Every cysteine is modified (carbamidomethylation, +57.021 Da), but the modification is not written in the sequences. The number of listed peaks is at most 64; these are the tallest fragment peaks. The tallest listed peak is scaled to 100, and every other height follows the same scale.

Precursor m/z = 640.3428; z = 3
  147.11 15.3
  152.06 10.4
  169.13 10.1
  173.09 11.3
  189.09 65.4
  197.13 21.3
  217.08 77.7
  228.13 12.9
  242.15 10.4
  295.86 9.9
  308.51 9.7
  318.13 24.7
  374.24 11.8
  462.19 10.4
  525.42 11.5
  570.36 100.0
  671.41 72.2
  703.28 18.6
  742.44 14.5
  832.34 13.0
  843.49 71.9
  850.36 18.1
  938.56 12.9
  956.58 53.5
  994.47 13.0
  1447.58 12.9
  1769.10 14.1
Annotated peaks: 147.11 y1; 169.13 int(PV-CO); 173.09 int(TA); 189.09 a2; 197.13 int(PV); 217.08 b2; 228.13 int(VQ); 318.13 b3; 374.24 y3; 570.36 y5; 671.41 y6; 703.28 b7; 742.44 y7; 832.34 b8-H2O; 843.49 y8; 850.36 b8; 938.56 y9-H2O; 956.58 y9
Suggested sequence: SETAADQFIITATPVVQK (secure, 99%)
Chemical formula: C85H139N21O29; Theoretical neutral mass: 1918.0048 Da; Intensity explained: 86%; Backbone bonds with an ion: 11 of 17; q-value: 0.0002; Protein's organism: Caenorhabditis elegans; Neutral mass: 1918.007 Da; Order not shown by the fragments: S1-E2, A4-Q7, P14-V15, V16-Q17

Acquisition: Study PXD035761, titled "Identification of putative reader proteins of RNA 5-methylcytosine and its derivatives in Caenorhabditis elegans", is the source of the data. This sample is of Caenorhabditis elegans origin. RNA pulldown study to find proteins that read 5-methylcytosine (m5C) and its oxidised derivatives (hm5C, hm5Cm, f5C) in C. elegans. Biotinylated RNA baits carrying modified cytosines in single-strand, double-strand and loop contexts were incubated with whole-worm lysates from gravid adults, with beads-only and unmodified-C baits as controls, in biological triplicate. Sample details: material: whole worm lysate, RNA bait pulldown; time: gravid adult; medium: NGM plates with E. coli HB101. The proteins underwent trypsin digestion. MS instrument: Q Exactive. Multiply charged fragments may be listed at their singly charged m/z, since the data were charge-deconvoluted.